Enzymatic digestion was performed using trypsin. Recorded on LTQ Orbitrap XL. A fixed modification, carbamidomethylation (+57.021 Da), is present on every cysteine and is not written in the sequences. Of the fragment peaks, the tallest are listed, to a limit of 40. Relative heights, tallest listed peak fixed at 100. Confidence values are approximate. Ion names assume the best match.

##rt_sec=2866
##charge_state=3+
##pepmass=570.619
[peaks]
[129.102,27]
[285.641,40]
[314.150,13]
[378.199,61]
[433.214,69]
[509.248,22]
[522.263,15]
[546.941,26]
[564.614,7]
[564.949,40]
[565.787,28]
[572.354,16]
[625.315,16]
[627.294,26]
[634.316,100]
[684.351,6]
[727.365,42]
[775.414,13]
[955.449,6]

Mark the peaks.
y5 at 433.214; y6++ +H at 285.641; y7 +G at 627.294; y7++ at 314.150; y8++ +K at 378.199; y10++ +FD at 509.248; y11++ +L at 565.787; y12++ +H at 634.316; y14++ +SV at 727.365; y16+++ +GQ at 546.941; y12-H2O++ at 625.315; parent-H2O+++ at 564.614; parent-NH3+++ at 564.949

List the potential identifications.
AGQSVHLFDKGHGSGGR
Probability: 99%
Also possible: none found